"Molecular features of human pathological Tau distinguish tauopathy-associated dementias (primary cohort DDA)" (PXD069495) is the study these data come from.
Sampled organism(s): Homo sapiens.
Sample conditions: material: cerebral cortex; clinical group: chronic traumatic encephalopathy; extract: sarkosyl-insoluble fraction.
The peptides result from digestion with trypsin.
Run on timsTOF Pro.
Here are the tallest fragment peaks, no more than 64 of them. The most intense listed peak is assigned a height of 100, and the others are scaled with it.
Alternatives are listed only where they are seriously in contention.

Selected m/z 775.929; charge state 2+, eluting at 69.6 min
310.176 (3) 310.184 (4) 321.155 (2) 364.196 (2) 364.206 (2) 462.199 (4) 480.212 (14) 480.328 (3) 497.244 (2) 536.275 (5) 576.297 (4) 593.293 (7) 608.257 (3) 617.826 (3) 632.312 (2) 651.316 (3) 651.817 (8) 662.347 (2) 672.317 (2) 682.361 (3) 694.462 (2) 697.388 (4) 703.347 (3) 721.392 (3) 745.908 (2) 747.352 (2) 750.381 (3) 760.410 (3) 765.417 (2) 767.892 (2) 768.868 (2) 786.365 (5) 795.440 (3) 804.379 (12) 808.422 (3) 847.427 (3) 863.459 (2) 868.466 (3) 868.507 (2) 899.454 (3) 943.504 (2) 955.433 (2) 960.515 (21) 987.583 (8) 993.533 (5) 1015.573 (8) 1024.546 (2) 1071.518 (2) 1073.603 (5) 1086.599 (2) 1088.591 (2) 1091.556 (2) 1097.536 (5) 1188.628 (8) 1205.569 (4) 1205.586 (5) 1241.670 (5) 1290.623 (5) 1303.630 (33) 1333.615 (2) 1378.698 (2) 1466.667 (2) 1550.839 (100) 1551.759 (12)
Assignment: RIPLTIC[+71.0371]FPEYK
Confidence: 0.90
PTMs: propionamide on C7
From protein: Guanine nucleotide-binding protein G(z) subunit alpha (GNAZ, P19086)
Position in protein: 281-292
Neutral mass: 1549.843 Da
Fragment annotation: {"y2": 310.176, "y4": 536.275, "y8": 1071.518, "b4": 480.328, "b6": 694.462, "b7": 868.507, "b8": 1015.573, "b10": 1241.670, "a8": 987.583, "prec": 1550.839}